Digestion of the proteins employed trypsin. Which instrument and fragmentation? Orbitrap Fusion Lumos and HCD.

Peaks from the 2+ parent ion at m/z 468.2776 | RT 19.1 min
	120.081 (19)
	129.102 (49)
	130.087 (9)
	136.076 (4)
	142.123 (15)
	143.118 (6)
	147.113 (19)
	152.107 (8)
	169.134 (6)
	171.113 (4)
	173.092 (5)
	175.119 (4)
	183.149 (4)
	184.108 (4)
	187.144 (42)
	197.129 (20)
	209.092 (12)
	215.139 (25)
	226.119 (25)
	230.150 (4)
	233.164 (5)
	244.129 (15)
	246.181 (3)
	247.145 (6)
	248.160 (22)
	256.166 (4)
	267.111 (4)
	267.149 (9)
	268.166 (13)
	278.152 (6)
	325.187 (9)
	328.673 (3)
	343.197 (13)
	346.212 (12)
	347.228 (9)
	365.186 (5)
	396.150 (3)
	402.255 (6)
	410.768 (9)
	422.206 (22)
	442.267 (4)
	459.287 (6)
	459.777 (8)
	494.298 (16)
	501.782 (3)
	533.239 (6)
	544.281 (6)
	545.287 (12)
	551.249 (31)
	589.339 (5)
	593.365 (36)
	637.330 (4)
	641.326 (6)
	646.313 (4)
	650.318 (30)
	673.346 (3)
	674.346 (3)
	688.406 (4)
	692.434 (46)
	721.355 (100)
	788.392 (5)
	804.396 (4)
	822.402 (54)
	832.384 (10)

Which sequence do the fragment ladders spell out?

The uncharged mass of the precursor at m/z 468.2776 (2+) is 934.541 Da.

From a start of water plus a proton (19.018), the y ions read from the C-terminal end:
y1 147.113: +128.095 = K
y2 248.160: +101.047 = T
y3 347.228: +99.068 = V
y4 494.298: +147.070 = F
y5 593.365: +99.067 = V
y6 692.434: +99.069 = V
From the last y ion to the intact peptide (MH+): 243.11 = a gap that may be D + K, or G + W, or R + S (this step gives no order)

b ions in order from the N-terminus, measured from a proton (1.007):
b2 244.129: +243.122 = a gap that may be D + K, or R + S (this step gives no order)
b3 343.197: +99.068 = V
b4 442.267: +99.070 = V
b5 589.339: +147.072 = F
b6 688.406: +99.067 = V
The whole peptide (MH+ - H2O) lies 229.13 above the last b ion, matching a gap that may be K + T (this step gives no order)

That gives [243.122 Da]VVFVTK; these steps do not settle the rest.

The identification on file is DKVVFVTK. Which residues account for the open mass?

- DK: calculated 243.122, observed 243.122
Whole peptide: calculated 934.549 Da, measured 934.541.

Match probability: 90%
Peak labels: Imm-F = 120.081; y1-H2O+ = 129.102; y1-NH3+ = 130.087; y1+ = 147.113; b2-H2O+ = 226.119; y2-H2O+ = 230.150; b2+ = 244.129; y2+ = 248.160; b3-H2O+ = 325.187; b3+ = 343.197; internal VVF = 346.212; y3+ = 347.228; y7-NH3++ = 402.255; y7++ = 410.768; b4+ = 442.267; y4+ = 494.298; b5+ = 589.339; y5+ = 593.365; b6+ = 688.406; y6+ = 692.434
Probably co-isolated: LTAVEGSMK, charge 2, m/z 468.25; its peaks: b2+ = 215.139; y2+ = 278.152; y3+ = 365.186; y4+ = 422.206; y5+ = 551.249; y6+ = 650.318; y7+ = 721.355; y8+ = 822.402